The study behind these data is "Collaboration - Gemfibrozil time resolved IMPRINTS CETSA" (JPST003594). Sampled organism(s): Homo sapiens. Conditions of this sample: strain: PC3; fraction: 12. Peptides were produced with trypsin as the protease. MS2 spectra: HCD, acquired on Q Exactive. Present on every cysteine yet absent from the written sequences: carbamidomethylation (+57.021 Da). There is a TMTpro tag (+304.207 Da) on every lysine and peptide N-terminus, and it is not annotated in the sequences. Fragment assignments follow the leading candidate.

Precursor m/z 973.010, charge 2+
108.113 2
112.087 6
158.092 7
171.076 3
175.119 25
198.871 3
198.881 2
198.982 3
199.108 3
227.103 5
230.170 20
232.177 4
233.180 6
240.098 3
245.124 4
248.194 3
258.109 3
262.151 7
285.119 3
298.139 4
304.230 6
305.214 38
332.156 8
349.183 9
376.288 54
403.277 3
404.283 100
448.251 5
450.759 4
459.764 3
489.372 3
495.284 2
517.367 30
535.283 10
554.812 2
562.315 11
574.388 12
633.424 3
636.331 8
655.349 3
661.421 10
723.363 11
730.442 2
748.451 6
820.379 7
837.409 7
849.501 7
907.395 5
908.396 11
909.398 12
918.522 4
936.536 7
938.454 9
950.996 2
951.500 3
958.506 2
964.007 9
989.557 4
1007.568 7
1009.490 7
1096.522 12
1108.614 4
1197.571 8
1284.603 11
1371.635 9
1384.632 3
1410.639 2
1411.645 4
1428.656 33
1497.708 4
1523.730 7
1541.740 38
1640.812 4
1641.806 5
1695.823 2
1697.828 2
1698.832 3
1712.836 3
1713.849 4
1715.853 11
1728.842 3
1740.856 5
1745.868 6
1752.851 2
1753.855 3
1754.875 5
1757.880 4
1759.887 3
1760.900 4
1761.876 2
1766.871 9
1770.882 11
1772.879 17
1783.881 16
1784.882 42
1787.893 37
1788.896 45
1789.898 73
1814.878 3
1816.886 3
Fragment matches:
ion	m/z
y(1) +R	175.12
y(2) +S	262.15
y(3) +S	349.18
y(4) +V	448.25
y(5) +S	535.28
y(6) +T	636.33
y(7) +S	723.36
y(8) +N	837.41
y(9) +T	938.45
y(10) +A	1009.49
y(11) +S	1096.52
y(12) +T	1197.57
y(13) +S	1284.60
y(14) +S	1371.64
y(15) +G	1428.66
y(16) +L	1541.74
b(1) +V	404.28
b(2) +L	517.37
b(3) +G	574.39
b(4) +S	661.42
b(5) +S	748.45
b(6) +T	849.50
b(7) +S	936.54
b(8) +A	1007.57
b(9) +T	1108.61
y(1)-NH3	158.09
y(2)-NH3	245.12
y(3)-NH3	332.16
y(8)-NH3	820.38
y(15)-H2O	1410.64
y(16)-H2O	1523.73
b(5)-H2O	730.44
b(7)-H2O	918.52
b(8)-H2O	989.56
a(1)	376.29
a(2)	489.37
a(4)	633.42
parent-H2O++	964.01
imm R-NH3	112.09
intact tag	305.21
y(15)-H2O isotope	1411.65
Ranked matches:
  VLGSSTSATNSTSVSSR (99%)
Backbone bonds with an ion: 16 of 16; Taxon: Homo sapiens